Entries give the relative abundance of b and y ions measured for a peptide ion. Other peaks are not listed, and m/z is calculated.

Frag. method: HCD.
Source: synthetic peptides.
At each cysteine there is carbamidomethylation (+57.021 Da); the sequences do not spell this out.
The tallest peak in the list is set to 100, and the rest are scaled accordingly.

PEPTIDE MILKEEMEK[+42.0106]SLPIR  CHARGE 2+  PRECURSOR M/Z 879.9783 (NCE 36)
175.1190=21 (y1), 245.1318=48 (b2), 358.2159=4 (b3),
385.2558=31 (y3), 498.3398=10 (y4), 585.3719=22 (y5),
615.3535=4 (b5), 701.3740=19 (y11++), 755.4774=26 (y6),
884.5200=21 (y7), 1015.5605=44 (y8), 1144.6030=60 (y9),
1273.6456=100 (y10), 1401.7406=29 (y11), 1514.8247=24 (y12)

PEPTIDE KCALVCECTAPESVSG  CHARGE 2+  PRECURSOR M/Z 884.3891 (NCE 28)
163.0713=10 (y2), 262.1397=3 (y3), 349.1718=4 (y4),
360.1700=5 (b3), 473.2541=11 (b4), 561.7407=3 (b9++),
572.3225=32 (b5), 575.2672=62 (y6), 597.2592=4 (b10++),
646.3043=6 (y7), 710.3069=5 (b12++), 732.3531=7 (b6),
753.8229=6 (b13++), 846.8731=5 (b15++), 861.3958=7 (b7),
1021.4264=7 (b8), 1122.4740=14 (b9), 1193.5111=100 (b10),
1419.6066=5 (b12), 1506.6385=2 (b13)

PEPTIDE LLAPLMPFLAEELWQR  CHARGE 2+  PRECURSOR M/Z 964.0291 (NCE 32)
175.1190=5 (y1), 227.1754=22 (b2), 298.2125=6 (b3),
303.1775=3 (y2), 395.2653=6 (b4), 489.2568=6 (y3),
508.3493=4 (b5), 602.3409=7 (y4), 639.3898=4 (b6),
644.8379=7 (y10++), 710.3581=4 (y11++), 731.3835=7 (y5),
815.4265=2 (y13++), 860.4261=7 (y6), 931.4632=16 (y7),
1044.5472=9 (y8), 1191.6157=7 (y9), 1288.6685=100 (y10),
1419.7090=13 (y11), 1532.7930=4 (y12), 1629.8457=10 (y13),
1700.8829=2 (y14)